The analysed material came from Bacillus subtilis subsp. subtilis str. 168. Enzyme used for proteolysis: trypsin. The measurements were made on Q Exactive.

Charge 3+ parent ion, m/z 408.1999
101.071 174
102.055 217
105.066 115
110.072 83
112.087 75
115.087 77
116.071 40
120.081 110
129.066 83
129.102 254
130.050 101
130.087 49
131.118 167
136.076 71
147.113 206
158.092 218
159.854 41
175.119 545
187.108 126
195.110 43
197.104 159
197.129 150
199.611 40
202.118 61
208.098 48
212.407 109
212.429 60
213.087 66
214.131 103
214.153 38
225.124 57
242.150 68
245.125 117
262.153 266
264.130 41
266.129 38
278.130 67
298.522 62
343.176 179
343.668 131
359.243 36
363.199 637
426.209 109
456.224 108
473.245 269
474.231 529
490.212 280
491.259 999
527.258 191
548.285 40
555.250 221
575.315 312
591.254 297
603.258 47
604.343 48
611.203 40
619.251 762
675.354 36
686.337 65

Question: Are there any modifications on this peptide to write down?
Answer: Yes, as follows: oxidation on M4.

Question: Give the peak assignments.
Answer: 491.259 is y4, 619.251 is b5, 363.199 is y3, 175.119 is y1, 474.231 is y4-NH3, 591.254 is a5, 490.212 is b4, 473.245 is y4-H2O, 262.153 is y2, 158.092 is y1-NH3, 102.055 is Imm-E, 343.176 is b3, 101.071 is Imm-Q, 197.104 is b2-NH3, 245.125 is y2-NH3, 426.209 is b4-CH4SO, 214.131 is b2, 112.087 is Imm-R-NH3, 242.150 is LQ internal, 604.343 is y5

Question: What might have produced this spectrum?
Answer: GREM[Oxidation]ELQTSR
Match confidence: 99%
Close rivals: none found

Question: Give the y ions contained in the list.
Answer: y1, y2, y3, y4 and y5.

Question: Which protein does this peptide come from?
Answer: Deoxyadenosine/deoxycytidine kinase (dck, P37529), residues 152 to 161.